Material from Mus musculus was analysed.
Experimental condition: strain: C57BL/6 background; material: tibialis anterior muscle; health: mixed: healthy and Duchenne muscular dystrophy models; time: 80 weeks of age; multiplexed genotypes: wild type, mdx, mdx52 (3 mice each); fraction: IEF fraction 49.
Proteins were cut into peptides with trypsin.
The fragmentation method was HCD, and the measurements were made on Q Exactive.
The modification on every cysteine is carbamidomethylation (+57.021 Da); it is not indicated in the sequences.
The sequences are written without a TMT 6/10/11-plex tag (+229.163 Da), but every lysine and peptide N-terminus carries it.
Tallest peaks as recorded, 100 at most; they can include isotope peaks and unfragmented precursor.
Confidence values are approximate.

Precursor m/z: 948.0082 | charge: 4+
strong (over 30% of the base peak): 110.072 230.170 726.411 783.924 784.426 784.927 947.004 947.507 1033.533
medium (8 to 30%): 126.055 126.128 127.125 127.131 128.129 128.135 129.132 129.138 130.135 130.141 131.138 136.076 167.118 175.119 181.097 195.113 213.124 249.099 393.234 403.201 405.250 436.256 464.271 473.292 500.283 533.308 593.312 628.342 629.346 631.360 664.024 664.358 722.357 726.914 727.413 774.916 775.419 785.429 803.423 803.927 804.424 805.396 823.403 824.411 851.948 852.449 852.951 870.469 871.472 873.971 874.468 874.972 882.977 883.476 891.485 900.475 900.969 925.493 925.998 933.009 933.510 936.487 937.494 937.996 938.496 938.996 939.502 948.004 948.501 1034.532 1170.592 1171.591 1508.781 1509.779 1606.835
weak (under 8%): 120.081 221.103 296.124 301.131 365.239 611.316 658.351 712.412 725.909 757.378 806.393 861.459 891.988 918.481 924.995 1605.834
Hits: {"YAEETLSAKDPTQPPPPPLQHYLEQPVER": "99%"}
PTMs: only the fixed ones
Theoretical neutral mass: 3787.9827 Da
Matched intensity: 78%
Cleavages seen: 20 of 28
From protein: Obscurin (Obscn, A2AAJ9)
Location: 6756-6784
Fragment ions: 110.072 [H immonium] | 126.128 [reporter] | 127.125 [reporter] | 127.131 [reporter] | 128.129 [reporter] | 128.135 [reporter] | 129.132 [reporter] | 129.138 [reporter] | 130.135 [reporter] | 130.141 [reporter] | 131.138 [reporter] | 136.076 [Y immonium] | 167.118 [int. PP-CO] | 175.119 [y1+] | 195.113 [int. PP] | 230.170 [tag ion] | 301.131 [int. HY] | 365.239 [a1+] | 393.234 [b1+] | 405.250 [int. PPPL] | 436.256 [int. PPLQ] | 464.271 [b2+] | 473.292 [int. KD] | 500.283 [y4+] | 533.308 [int. PPPLQ] | 593.312 [b3+] | 611.316 [y5-NH3+] | 628.342 [y5+] | 629.346 [y5+ isotope] | 631.360 [int. SAKD] | 722.357 [b4+] | 726.411 [b9++] | 726.914 [b9++ isotope] | 727.413 [b9++ 2nd isotope] | 757.378 [y6+] | 774.916 [b10-H2O++] | 775.419 [b10-H2O++ isotope] | 783.924 [b10++] | 784.426 [b10++ isotope] | 784.927 [b10++ 2nd isotope] | 785.429 [b10++ 3rd isotope] | 803.423 [y13++] | 803.927 [y13++ isotope] | 804.424 [y13++ 2nd isotope] | 805.396 [b5-H2O+] | 806.393 [b5-H2O+ isotope] | 823.403 [b5+] | 824.411 [b5+ isotope] | 851.948 [y14++] | 852.449 [y14++ isotope] | 852.951 [y14++ 2nd isotope] | 870.469 [y7+] | 871.472 [y7+ isotope] | 873.971 [b12-H2O++] | 874.468 [b12-H2O++ isotope] | 874.972 [b12-H2O++ 2nd isotope] | 882.977 [b12++] | 883.476 [b12++ isotope] | 900.475 [y15++] | 900.969 [y15++ isotope] | 918.481 [b6-H2O+] | 936.487 [b6+] | 937.494 [b6+ isotope] | 948.004 [parent++++] | 1033.533 [y8+] | 1034.532 [y8+ isotope] | 1170.592 [y9+] | 1171.591 [y9+ isotope] | 1508.781 [y12+] | 1509.779 [y12+ isotope] | 1605.834 [y13+] | 1606.835 [y13+ isotope]